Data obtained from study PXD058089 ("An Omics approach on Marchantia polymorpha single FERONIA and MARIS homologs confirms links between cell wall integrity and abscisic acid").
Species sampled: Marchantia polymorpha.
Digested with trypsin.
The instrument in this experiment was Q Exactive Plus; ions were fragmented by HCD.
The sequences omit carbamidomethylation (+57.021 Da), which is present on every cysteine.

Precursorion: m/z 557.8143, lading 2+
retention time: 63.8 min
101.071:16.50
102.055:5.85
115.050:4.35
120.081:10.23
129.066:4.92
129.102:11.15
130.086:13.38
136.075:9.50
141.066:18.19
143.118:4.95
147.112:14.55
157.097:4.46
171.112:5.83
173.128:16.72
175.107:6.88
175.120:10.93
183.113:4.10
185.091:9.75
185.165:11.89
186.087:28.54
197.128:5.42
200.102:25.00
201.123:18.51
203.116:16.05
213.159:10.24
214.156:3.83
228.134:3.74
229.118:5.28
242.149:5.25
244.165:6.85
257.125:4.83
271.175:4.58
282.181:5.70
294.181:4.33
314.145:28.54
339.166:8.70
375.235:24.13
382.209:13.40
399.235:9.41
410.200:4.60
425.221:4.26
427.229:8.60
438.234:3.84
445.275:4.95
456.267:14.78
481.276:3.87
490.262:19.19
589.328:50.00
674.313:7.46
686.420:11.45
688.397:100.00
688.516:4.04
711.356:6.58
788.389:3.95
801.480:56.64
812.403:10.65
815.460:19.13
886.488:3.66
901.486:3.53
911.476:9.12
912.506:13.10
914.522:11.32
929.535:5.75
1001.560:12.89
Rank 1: GGAQIVVDSLR, probability 99%
Modified residues: none
Calculated monoisotopic mass: 1113.6142 Da
Matched intensity: 57%
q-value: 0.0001
Observed mass: 1113.614 Da
Fragment annotation: 175.120 y1; 375.235 y3; 490.262 y4; 589.328 y5; 688.397 y6; 801.480 y7; 929.535 y8; 115.050 b2; 186.087 b3; 314.145 b4; 427.229 b5; 271.175 y2-NH3; 912.506 y8-NH3; 456.267 y8-H2O++; 410.200 b5-NH3; 399.235 a5; 129.066 internal GA; 185.165 internal IV-CO; 200.102 internal AQ; 213.159 internal IV; 214.156 internal QI-CO; 242.149 internal QI; 257.125 internal GAQ; 101.071 imm Q
Probable co-eluting peptide: LSVEQLQAVK, charge 2, m/z 557.83; its peaks: 147.112 y1; 201.123 b2; 445.275 y4; 686.420 y6; 815.460 y7; 914.522 y8; 1001.560 y9